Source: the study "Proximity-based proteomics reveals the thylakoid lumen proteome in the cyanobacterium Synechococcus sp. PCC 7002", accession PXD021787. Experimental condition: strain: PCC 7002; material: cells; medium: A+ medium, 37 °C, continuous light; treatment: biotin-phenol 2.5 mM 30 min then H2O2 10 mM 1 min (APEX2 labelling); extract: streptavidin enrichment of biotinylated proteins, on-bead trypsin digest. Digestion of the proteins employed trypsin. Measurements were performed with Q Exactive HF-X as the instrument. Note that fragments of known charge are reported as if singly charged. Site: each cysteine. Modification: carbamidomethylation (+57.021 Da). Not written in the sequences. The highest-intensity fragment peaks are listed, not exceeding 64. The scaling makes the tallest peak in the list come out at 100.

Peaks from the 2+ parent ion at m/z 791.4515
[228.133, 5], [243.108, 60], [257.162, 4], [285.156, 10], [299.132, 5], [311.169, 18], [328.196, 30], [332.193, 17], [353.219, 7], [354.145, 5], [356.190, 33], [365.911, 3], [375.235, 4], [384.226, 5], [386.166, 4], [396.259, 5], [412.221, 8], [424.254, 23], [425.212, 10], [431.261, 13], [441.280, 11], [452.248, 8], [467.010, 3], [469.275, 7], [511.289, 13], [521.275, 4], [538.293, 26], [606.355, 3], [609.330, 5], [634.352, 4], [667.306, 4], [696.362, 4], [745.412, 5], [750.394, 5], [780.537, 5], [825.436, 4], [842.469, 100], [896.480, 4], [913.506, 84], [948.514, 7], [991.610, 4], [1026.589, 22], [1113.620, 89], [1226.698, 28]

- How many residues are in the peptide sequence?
  Peptide length = 16 residues.

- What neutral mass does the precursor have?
  1580.888 Da, from (m/z − 1.00728) × 2.

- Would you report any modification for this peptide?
  No, there is none to report.

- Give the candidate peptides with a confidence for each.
  AGNLLSIAPSNIVGQK
How sure: 99%

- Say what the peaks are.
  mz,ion
332.193,y3
431.261,y4
745.412,y7
842.469,y8
913.506,y9
1026.589,y10
1113.620,y11
1226.698,y12
243.108,b3
356.190,b4
469.275,b5
257.162,y2-H2O
825.436,y8-NH3
896.480,y9-NH3
452.248,b5-NH3
538.293,b6-H2O
328.196,a4
441.280,a5
228.133,NL internal
285.156,GNL internal
299.132,PSN internal

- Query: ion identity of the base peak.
  The peak at m/z 842.469 comes from y8, that is, the last 8 residues (PSNIVGQK), charge 1+.